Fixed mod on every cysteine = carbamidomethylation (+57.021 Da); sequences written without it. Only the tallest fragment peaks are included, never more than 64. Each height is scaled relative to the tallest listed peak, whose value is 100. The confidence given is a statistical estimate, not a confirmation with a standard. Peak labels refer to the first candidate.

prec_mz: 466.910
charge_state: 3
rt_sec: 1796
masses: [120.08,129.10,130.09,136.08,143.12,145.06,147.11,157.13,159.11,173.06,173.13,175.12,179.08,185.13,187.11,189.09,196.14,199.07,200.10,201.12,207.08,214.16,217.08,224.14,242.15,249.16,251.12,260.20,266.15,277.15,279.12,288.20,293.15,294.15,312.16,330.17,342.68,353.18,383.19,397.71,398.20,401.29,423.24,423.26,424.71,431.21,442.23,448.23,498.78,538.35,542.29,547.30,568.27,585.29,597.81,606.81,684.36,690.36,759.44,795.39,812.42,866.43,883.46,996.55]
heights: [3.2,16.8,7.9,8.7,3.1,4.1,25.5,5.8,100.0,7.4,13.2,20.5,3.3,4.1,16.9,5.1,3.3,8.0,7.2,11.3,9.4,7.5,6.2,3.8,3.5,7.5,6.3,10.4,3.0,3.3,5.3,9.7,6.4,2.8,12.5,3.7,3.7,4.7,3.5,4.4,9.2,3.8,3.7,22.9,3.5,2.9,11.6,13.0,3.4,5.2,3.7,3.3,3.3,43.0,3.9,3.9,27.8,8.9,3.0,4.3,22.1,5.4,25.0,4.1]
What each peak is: 175.12 y1, 288.20 y2, 448.23 y3, 585.29 y4, 293.15 y4^2, 684.36 y5, 342.68 y5^2, 812.42 y6, 883.46 y7, 442.23 y7^2, 996.55 y8, 498.78 y8^2, 542.29 y9^2, 606.81 y10^2, 187.11 b2, 431.21 y3-NH3, 568.27 y4-NH3, 795.39 y6-NH3, 398.20 y6-NH3^2, 866.43 y7-NH3, 597.81 y10-H2O^2, 159.11 a2, 157.13 internal-LA-CO, 173.13 internal-SL-CO, 185.13 internal-LA, 189.09 internal-ES-CO, 199.07 internal-ES-H2O, 200.10 internal-AQ, 201.12 internal-SL, 217.08 internal-ES, 312.16 internal-ESL-H2O, 330.17 internal-ESL
Best candidate: SVESLAQVHCLR
Match confidence: 0.99
Modifications: only the fixed ones | Matched intensity: 66% | Cleavages seen: 10 of 11 | Measured neutral mass: 1397.708 Da | Stretches of unproven order: S1-V2

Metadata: Sample origin: Homo sapiens. Sample conditions: clinical group: histologically normal; time: adult; material: monocytes; extract: basic reversed-phase peptide fractionation; method: basic reversed-phase fractionation, LTQ Orbitrap Elite; fraction: 12. Ion dissociation was performed by HCD.